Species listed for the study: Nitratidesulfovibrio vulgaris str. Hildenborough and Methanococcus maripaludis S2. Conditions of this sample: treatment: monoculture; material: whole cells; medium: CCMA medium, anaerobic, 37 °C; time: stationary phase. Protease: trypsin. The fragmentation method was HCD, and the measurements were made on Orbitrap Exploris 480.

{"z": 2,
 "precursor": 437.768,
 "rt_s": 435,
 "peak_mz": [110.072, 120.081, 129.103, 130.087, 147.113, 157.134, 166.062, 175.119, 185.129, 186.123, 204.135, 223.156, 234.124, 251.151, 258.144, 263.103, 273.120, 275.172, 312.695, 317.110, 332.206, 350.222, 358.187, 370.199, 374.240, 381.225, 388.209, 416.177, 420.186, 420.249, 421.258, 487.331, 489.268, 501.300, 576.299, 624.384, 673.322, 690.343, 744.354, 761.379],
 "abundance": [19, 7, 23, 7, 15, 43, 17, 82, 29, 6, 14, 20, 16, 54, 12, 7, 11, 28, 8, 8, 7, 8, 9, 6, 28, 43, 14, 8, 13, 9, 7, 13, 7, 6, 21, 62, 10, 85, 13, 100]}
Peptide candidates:
  LHHLVAGK (prob. 99%)
Calculated mass: 873.5185 Da; Intensity explained: 42%; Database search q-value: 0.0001; Order not fixed by the main ion series: none
Peaks accounted for:
- y6, 624.384
- b2, 251.151
- y7^2, 381.225
- y3, 275.172
- y4, 374.240
- y1-H2O, 129.103
- a2, 223.156
- H immonium, 110.072
- y1, 147.113
- y2, 204.135
- b3, 388.209
- y3-NH3, 258.144
- y6^2, 312.695
- internal HLV, 350.222
- y1-NH3, 130.087
- internal HLVA, 421.258
- b3-H2O, 370.199
- b4, 501.300
- y2-H2O, 186.123
Probable second peptide in the scan: IANSDVQK (2+, m/z 437.74): b2 185.129, y4 489.268, y5 576.299, y6 690.343, y7 761.379